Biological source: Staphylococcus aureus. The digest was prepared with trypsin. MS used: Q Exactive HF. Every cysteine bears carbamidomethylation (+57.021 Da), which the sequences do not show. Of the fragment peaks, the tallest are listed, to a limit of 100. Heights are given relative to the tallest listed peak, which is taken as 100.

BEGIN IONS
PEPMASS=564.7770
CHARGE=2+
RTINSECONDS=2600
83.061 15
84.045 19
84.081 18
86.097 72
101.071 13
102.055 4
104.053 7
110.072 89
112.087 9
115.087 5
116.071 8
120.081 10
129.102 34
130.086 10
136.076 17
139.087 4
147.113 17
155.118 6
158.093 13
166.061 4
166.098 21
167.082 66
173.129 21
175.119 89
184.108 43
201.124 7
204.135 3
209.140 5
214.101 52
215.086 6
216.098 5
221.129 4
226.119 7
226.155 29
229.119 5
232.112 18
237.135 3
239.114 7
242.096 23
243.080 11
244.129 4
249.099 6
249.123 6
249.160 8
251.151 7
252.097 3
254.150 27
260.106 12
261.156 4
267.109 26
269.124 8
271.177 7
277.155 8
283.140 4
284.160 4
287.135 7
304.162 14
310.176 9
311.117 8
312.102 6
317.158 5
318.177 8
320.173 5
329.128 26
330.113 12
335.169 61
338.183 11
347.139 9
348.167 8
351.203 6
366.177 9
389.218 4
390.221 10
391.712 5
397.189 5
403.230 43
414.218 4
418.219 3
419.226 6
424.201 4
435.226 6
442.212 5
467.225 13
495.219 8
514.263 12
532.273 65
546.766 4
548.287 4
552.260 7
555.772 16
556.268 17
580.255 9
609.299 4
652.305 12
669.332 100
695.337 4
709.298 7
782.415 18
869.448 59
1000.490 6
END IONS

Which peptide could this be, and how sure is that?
{"QMSIHEVER": "99%"}

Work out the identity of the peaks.
* 175.119 = y(1) +R
* 304.162 = y(2) +E
* 403.230 = y(3) +V
* 532.273 = y(4) +E
* 669.332 = y(5) +H
* 335.169 = y(5)++
* 782.415 = y(6) +I
* 391.712 = y(6)++
* 869.448 = y(7) +S
* 435.226 = y(7)++
* 1000.490 = y(8) +M
* 260.106 = b(2) +QM
* 347.139 = b(3) +S
* 158.093 = y(1)-NH3
* 287.135 = y(2)-NH3
* 514.263 = y(4)-H2O
* 652.305 = y(5)-NH3
* 242.096 = b(2)-H2O
* 243.080 = b(2)-NH3
* 329.128 = b(3)-H2O
* 330.113 = b(3)-NH3
* 442.212 = b(4)-H2O
* 580.255 = b(5)-NH3
* 709.298 = b(6)-NH3
* 101.071 = a(1)
* 232.112 = a(2)
* 555.772 = prec-H2O++
* 556.268 = prec-NH3++
* 173.129 = int SI-CO
* 201.124 = int SI
* 229.119 = int EV
* 239.114 = int HE-CO
* 249.099 = int HE-H2O
* 251.151 = int IH
* 267.109 = int HE
* 320.173 = int SIH-H2O
* 338.183 = int SIH
* 348.167 = int HEV-H2O
* 366.177 = int HEV
* 467.225 = int SIHE
* 495.219 = int HEVE
* 84.045 = immonium E-H2O
* 86.097 = immonium L/I
* 102.055 = immonium E
* 104.053 = immonium M
* 110.072 = immonium H
* 112.087 = immonium R-NH3

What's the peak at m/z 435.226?
The identity of the m/z 435.226 peak is y(7)++: the last 7 residues (SIHEVER), charge 2+.

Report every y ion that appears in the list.
y1, y2, y3, y4, y5, y6, y7 and y8.

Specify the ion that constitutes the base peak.
The peak at m/z 669.332 is the ion y(5), which here means the last 5 residues (HEVER), charge 1+.